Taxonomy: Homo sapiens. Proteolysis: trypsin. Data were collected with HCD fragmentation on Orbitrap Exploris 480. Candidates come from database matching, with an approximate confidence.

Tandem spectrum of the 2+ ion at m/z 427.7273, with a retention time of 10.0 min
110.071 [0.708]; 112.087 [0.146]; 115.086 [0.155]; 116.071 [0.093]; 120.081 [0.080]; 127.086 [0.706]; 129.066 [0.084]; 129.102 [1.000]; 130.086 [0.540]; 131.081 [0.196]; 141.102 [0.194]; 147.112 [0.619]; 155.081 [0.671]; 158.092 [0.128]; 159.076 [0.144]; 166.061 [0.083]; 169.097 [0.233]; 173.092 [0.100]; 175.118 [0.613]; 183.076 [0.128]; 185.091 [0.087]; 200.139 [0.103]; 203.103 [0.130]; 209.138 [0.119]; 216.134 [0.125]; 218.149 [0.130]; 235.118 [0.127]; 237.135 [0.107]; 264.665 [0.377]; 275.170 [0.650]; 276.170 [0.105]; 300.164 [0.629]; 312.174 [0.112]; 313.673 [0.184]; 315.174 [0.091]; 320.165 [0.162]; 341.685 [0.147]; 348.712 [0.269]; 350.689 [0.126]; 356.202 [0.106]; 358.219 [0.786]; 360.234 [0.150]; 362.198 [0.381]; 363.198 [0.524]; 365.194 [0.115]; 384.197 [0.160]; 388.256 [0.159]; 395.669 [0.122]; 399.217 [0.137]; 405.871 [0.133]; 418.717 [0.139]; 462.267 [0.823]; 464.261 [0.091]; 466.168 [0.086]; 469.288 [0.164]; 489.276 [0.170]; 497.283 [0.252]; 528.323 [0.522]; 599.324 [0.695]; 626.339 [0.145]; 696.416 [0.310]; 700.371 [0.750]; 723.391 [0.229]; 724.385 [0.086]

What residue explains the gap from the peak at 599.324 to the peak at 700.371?
For a gap of 101.047, the match is threonine (T), with residue mass 101.048.

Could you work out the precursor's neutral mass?
Subtract 1.00728 from the m/z and multiply the result by 2: 853.440 Da.

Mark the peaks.
462.267 -> y4; 700.371 -> y6; 110.071 -> Imm-H; 127.086 -> a2; 599.324 -> y5; 155.081 -> b2; 300.164 -> y5^2; 175.118 -> y1; 363.198 -> y3; 341.685 -> y6-H2O^2; 112.087 -> Imm-R-NH3; 418.717 -> p-H2O^2; 399.217 -> y7^2; 158.092 -> y1-NH3; 350.689 -> y6^2

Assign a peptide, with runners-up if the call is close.
GPTHVSTR, 99%

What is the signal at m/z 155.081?
The peak at m/z 155.081 comes from b2, that is, the first 2 residues (GP), charge 1+.

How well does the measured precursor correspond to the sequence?
m/z (calc) = 427.7276; error = -0.7 ppm.

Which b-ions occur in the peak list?
b2.